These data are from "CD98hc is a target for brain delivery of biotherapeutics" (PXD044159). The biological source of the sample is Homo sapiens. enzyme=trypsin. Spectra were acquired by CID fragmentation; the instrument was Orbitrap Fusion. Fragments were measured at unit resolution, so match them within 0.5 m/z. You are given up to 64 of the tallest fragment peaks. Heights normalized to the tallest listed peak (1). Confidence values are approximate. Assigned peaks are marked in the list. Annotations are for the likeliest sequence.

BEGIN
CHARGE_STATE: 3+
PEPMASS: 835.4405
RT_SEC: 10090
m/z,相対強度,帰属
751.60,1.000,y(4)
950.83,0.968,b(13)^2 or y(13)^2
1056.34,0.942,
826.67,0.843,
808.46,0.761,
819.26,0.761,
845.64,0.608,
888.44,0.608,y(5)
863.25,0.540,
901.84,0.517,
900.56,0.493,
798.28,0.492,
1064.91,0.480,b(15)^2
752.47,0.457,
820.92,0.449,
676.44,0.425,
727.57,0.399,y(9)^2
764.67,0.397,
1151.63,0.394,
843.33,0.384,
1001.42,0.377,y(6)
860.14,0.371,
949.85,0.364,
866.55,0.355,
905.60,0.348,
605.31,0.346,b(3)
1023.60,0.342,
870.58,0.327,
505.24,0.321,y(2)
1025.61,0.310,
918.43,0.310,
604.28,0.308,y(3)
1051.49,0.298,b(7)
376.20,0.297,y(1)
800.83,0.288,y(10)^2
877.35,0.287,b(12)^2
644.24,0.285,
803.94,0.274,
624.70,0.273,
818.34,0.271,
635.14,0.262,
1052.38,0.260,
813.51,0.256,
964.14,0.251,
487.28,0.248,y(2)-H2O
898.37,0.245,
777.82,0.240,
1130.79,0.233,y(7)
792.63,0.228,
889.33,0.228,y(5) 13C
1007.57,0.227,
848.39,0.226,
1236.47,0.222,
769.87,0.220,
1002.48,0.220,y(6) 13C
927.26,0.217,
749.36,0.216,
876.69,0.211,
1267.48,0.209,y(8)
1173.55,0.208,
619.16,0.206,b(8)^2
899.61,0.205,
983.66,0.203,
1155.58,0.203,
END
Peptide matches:
1. [+229.1629]-YPDLAN[+0.9840]FWHELHFVEK[+229.1629], moderate
2. [+229.1629]-YPDLANFWHELHFVEK[+229.1629] selected as M+1, very low